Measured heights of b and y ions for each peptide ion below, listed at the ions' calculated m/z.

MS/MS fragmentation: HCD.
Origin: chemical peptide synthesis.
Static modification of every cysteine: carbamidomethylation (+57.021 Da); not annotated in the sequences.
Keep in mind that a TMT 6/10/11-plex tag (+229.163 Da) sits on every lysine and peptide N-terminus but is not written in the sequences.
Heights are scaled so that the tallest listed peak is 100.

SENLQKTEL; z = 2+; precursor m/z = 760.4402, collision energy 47
[
[317.202, 51] b1;
[446.245, 63] b2;
[560.288, 100] b3;
[579.848, 3] b6 2+;
[630.372, 2] b7 2+;
[673.372, 33] b4;
[719.450, 9] y4;
[801.430, 22] b5;
[847.509, 4] y5;
[1074.636, 2] y7
]

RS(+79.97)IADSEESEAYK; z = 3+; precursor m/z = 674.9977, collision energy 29
[
[193.639, 4] b1 2+;
[270.173, 4] y2 2+;
[277.138, 18] b2 2+;
[305.692, 1] y3 2+;
[333.681, 4] b3 2+;
[369.199, 18] b4 2+;
[376.276, 65] y1;
[386.271, 4] b1;
[426.713, 100] b5 2+;
[470.229, 10] b6 2+;
[534.750, 23] b7 2+;
[539.339, 85] y2;
[586.288, 2] y8 2+;
[599.271, 58] b8 2+;
[610.376, 81] y3;
[642.787, 14] b9 2+;
[666.354, 3] b3;
[707.308, 31] b10 2+;
[737.391, 4] b4;
[739.419, 27] y4;
[742.827, 28] b11 2+;
[824.359, 4] b12 2+;
[826.451, 39] y5;
[852.418, 5] b5;
[955.493, 13] y6;
[1068.492, 1] b7;
[1084.536, 4] y7;
[1171.568, 17] y8;
[1286.595, 4] y9;
[1357.632, 2] y10;
[1470.716, 1] y11
]

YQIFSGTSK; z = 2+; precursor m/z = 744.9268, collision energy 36
[
[376.276, 22] y1;
[393.234, 64] b1;
[463.308, 23] y2;
[521.292, 100] b2;
[564.355, 12] y3;
[621.377, 33] y4;
[634.376, 58] b3;
[708.409, 60] y5;
[781.445, 37] b4;
[855.477, 80] y6;
[868.477, 20] b5;
[925.498, 10] b6;
[968.561, 41] y7;
[1026.546, 15] b7;
[1096.620, 34] y8;
[1113.578, 9] b8
]

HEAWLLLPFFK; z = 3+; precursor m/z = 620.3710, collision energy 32
[
[284.158, 2] b3 2+;
[367.229, 3] b1;
[376.276, 15] y1;
[377.198, 38] b4 2+;
[384.236, 29] y4 2+;
[433.740, 55] b5 2+;
[440.778, 3] y5 2+;
[490.282, 12] b6 2+;
[496.272, 4] b2;
[523.344, 38] y2;
[546.824, 1] b7 2+;
[567.309, 14] b3;
[670.413, 20] y3;
[753.388, 32] b4;
[767.465, 100] y4;
[866.472, 38] b5;
[880.549, 6] y5;
[979.556, 27] b6;
[993.633, 1] y6;
[1092.640, 10] b7
]